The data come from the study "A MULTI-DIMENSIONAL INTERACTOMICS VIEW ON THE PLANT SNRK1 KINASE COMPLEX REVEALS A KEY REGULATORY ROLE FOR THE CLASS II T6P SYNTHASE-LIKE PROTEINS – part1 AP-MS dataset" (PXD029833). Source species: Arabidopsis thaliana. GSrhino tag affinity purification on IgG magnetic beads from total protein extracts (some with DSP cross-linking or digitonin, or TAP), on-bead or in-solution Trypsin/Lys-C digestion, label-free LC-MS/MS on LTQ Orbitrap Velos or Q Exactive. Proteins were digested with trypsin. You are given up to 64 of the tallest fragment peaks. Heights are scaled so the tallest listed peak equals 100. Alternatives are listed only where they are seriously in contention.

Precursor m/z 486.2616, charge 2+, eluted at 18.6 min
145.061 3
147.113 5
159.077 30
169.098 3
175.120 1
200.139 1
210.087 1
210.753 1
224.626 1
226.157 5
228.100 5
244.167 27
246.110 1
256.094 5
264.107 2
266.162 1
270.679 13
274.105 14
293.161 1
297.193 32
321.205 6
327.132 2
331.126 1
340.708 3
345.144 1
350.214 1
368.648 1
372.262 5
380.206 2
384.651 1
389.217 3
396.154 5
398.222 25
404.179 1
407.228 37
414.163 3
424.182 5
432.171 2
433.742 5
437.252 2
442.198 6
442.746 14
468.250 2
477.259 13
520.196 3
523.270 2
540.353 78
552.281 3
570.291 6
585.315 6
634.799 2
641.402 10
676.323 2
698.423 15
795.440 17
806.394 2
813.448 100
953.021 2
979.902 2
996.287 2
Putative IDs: {"SAN[+0.9840]GTPAKPK": "99%"}
Modifications: deamidation on N3
Molecular formula: C41H70N12O15
Bond coverage: 8 of 9
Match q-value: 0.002
Residues the ladder does not order: P6-A7
Peak assignments:
- y1, 147.113
- y2, 244.167
- y3, 372.262
- y5, 540.353
- y5++, 270.679
- y6, 641.402
- y6++, 321.205
- y7, 698.423
- y8, 813.448
- y8++, 407.228
- y9++, 442.746
- b2, 159.077
- b3, 274.105
- b4, 331.126
- b5, 432.171
- y2-H2O, 226.157
- y7-H2O++, 340.708
- y8-H2O, 795.440
- y8-H2O++, 398.222
- y9-H2O++, 433.742
- b3-H2O, 256.094
- b5-H2O, 414.163
- a3, 246.110
- a5, 404.179
- prec-H2O++, 477.259
- PA internal, 169.098
- AK internal, 200.139
- PAK internal, 297.193
- AN[+0.9840]GT internal, 345.144